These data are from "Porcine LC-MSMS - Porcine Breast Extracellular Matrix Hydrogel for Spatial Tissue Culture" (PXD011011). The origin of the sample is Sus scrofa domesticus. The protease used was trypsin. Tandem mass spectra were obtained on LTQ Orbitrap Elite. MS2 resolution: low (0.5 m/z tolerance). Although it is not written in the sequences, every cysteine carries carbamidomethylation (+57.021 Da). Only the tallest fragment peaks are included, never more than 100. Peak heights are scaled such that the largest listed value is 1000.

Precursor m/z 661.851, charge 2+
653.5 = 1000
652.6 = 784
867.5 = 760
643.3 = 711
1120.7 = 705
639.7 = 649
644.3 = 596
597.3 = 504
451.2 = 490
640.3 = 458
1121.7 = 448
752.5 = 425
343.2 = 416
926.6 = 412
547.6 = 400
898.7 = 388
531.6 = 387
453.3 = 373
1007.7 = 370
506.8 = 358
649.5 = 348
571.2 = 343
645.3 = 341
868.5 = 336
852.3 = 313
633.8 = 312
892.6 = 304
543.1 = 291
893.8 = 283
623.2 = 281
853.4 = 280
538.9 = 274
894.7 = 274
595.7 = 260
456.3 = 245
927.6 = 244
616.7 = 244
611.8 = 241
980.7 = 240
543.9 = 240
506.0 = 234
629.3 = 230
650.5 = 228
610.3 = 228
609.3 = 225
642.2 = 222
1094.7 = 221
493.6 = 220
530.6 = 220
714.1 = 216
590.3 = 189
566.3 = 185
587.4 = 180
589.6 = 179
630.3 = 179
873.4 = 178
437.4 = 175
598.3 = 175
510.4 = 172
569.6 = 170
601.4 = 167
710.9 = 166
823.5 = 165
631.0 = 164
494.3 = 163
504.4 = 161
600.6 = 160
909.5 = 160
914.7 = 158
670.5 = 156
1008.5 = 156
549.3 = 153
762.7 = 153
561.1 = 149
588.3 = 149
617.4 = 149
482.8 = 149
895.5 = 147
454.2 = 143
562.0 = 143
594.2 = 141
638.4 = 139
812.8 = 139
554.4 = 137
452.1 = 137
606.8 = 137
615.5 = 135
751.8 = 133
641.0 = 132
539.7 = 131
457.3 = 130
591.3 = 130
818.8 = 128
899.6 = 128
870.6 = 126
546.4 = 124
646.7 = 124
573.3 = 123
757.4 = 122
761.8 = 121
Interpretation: DLNLDVSIHLPS
Conf.: confident, 99%
Not ruled out: n/a
Mods: none
Formula: C58H95N15O20
Calculated monoisotopic mass: 1321.6878 Da
Cleavages seen: 9 of 11
Specificity: one end was not made by the enzyme
Peak assignments: 867.5 (y8) | 1120.7 (b10) | 1121.7 (b10 M+1) | 752.5 (y7) | 343.2 (b3) | 453.3 (y4) | 1007.7 (b9) | 868.5 (y8 M+1) | 456.3 (b4) | 980.7 (y9) | 1094.7 (y10) | 566.3 (y5) | 670.5 (b6) | 1008.5 (b9 M+1) | 454.2 (y4 M+1) | 757.4 (b7)